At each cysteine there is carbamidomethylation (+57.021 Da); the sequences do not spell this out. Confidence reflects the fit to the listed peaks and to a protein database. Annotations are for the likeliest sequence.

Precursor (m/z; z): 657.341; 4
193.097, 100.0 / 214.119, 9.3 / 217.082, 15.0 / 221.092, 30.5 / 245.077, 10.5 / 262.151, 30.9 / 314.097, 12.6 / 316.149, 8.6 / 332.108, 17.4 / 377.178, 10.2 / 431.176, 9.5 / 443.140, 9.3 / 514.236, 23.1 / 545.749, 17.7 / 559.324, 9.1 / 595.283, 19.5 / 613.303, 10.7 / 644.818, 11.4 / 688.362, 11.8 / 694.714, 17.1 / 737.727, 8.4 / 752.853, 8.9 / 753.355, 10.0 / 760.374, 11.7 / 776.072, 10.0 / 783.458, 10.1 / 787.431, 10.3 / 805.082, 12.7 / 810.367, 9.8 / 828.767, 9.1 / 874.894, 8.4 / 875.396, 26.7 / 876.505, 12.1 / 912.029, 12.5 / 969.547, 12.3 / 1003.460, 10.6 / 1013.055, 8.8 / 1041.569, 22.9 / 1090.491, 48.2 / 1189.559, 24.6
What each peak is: 214.119 = b3; 314.097 = internal SDE-H2O; 332.108 = internal SDE; 559.324 = y5; 688.362 = y6; 694.714 = y20^3; 737.727 = y21^3; 776.072 = y22^3; 783.458 = y14^2; 787.431 = y7; 805.082 = y23^3; 828.767 = y24^3; 876.505 = y16^2; 912.029 = y17^2; 969.547 = y18^2; 1013.055 = y19^2; 1041.569 = y20^2
Hits:
* AAASDEGSDASVNLRKPAVVEAIAER: 0.99
Modifications: none | Calculated monoisotopic mass: 2625.3358 Da | Matched intensity: 31% | Bond coverage: 13 of 25 | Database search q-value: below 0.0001 | Protein's organism: Ectocarpus siliculosus | Precursor neutral mass: 2625.335 Da

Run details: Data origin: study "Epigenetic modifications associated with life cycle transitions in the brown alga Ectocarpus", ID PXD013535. The material is from Ectocarpus siliculosus. Experimental condition: strain: Ec32; material: histones from isolated nuclei; extract: acid-extracted histones, SDS-PAGE gel band, protease digest. The proteins were cleaved with trypsin. For these measurements the instrument was Q Exactive HF-X and fragmentation was done by HCD.